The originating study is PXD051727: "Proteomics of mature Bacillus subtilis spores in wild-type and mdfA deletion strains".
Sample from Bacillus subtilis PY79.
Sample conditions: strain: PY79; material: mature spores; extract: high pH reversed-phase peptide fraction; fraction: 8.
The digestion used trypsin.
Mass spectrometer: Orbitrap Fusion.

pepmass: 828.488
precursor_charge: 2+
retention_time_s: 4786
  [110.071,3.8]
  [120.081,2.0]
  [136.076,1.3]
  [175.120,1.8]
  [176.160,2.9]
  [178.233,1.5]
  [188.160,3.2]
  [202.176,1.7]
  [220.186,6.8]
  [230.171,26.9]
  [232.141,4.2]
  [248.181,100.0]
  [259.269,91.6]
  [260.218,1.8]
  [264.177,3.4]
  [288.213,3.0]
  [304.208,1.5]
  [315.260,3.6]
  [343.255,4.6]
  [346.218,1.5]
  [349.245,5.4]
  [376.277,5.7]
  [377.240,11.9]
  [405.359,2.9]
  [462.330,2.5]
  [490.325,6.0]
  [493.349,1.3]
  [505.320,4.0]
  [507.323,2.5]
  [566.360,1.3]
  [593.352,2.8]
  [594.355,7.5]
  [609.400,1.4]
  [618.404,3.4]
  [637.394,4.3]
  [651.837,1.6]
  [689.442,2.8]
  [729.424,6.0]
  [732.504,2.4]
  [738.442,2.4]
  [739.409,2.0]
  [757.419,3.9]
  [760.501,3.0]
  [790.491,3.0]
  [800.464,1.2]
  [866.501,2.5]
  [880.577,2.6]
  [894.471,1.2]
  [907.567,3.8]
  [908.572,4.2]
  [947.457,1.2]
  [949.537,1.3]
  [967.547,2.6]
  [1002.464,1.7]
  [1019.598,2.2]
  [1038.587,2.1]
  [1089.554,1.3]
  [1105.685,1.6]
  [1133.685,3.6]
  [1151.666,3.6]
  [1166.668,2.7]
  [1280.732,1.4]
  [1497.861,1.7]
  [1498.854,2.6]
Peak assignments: 120.081 is Imm-F | 230.171 is whole tag | 349.245 is a1 | 376.277 is y1 | 377.240 is b1 | 462.330 is a2 | 490.325 is b2 | 505.320 is y2 | 609.400 is a3 | 618.404 is y3 | 637.394 is b3 | 689.442 is y4 | 738.442 is b4 | 790.491 is y5 | 866.501 is b5 | 949.537 is b6-H2O | 967.547 is b6 | 1019.598 is y7 | 1038.587 is b7 | 1151.666 is b8 | 1166.668 is y8
Leading candidate: [TMT6plex]-FIFTQTALEK[TMT6plex]
Confidence in the match: 0.99
Other possibilities: none found
Elemental formula: C73[13C]8H128N14[15N]2O20; Theoretical neutral mass: 1654.9700 Da; Bonds covered: 9 of 9; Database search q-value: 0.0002; Protein's organism: Bacillus subtilis; Neutral mass: 1654.961 Da